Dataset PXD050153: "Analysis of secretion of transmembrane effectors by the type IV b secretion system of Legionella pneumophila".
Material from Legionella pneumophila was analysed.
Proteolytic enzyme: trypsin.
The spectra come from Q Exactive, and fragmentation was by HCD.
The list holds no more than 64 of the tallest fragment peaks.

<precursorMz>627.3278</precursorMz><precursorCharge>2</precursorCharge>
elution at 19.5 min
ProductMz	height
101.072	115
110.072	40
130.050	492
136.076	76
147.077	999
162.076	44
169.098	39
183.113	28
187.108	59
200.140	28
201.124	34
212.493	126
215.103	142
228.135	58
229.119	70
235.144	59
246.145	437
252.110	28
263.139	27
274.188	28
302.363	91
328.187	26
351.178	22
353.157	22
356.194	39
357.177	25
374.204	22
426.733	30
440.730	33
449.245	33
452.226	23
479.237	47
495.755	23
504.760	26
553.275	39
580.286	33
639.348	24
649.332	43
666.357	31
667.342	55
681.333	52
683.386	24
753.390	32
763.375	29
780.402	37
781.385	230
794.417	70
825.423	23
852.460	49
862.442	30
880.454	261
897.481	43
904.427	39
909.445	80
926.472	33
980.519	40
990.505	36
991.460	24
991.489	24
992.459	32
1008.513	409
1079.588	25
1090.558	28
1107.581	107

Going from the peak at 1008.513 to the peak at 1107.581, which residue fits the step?
Measured gap 99.068 versus residue mass 99.068: a match to valine (V).

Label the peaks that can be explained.
147.077 y1+, 246.145 y2+, 374.204 y3+, 825.423 y7+, 926.472 y8+, 215.103 b2+, 328.187 b3+, 667.342 b6+, 781.385 b7+, 880.454 b8+, 440.730 b8++, 1008.513 b9+, 504.760 b9++, 1107.581 b10+, 130.050 y1-NH3+, 228.135 y2-H2O+, 229.119 y2-NH3+, 356.194 y3-H2O+, 357.177 y3-NH3+, 909.445 y8-NH3+, 649.332 b6-H2O+, 763.375 b7-H2O+, 862.442 b8-H2O+, 990.505 b9-H2O+, 991.489 b9-NH3+, 495.755 b9-H2O++, 1090.558 b10-NH3+, 187.108 a2+, 639.348 a6+, 753.390 a7+, 852.460 a8+, 980.519 a9+, 1079.588 a10+, 252.110 internal HN, 351.178 internal HNV, 353.157 internal THN, 452.226 internal THNV, 479.237 internal HNVQ, 101.072 imm. Q, 110.072 imm. H

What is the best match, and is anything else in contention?
- VDLTTHNVQVQ | confident, 99%

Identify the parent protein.
Efflux RND transporter periplasmic adaptor subunit (O6C86_09745, A0A2S6FAU6), residues 244 to 254; it is shared, with other genes numbering 3.